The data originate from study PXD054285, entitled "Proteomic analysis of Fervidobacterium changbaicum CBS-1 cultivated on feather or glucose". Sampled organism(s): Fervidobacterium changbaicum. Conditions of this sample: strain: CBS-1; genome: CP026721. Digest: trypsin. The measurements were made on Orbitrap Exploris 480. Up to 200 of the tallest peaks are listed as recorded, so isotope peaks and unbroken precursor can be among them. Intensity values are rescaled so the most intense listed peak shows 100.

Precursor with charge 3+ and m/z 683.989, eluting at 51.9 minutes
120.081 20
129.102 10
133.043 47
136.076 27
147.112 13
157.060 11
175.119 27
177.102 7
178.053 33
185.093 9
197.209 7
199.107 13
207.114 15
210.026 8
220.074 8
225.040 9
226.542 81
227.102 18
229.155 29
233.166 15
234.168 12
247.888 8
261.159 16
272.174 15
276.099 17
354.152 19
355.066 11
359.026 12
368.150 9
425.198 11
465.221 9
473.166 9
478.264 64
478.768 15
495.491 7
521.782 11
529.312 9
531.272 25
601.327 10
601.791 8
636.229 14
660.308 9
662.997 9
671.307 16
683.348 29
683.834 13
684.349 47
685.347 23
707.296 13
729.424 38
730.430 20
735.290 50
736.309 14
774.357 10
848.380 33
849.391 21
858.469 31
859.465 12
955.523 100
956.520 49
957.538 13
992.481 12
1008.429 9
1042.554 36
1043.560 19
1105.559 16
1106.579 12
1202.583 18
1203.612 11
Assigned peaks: [(955.523, "y8"), (478.264, "y8(2+)"), (735.290, "b6"), (956.520, "y8+i"), (133.043, "immonium C(cam)"), (729.424, "y6"), (1042.554, "y9"), (848.380, "b7"), (858.469, "y7"), (136.076, "immonium Y"), (849.391, "b7+i"), (730.430, "y6+i"), (1043.560, "y9+i"), (1202.583, "y10"), (227.102, "int(PE)"), (478.768, "y8(2+)+i"), (636.229, "b5"), (707.296, "a6"), (199.107, "int(PE-CO)"), (147.112, "y1"), (859.465, "y7+i"), (521.782, "y9(2+)"), (129.102, "y1-H2O"), (185.093, "int(SP)"), (473.166, "b4"), (529.312, "y4"), (1008.429, "b8"), (368.150, "b6(2+)"), (601.791, "y10(2+)")]
Matches: {"MGM[+15.9949]HYVIC[+57.0215]SPESLRPEK": 0.55, "M[+15.9949]GMHYVIC[+57.0215]SPESLRPEK": 0.40}
The peaks do not settle the modification site.
Protein: Ornithine carbamoyltransferase (argF, A0ABX5QQI8) | Organism: Fervidobacterium changbaicum | Measured neutral mass: 2048.945 Da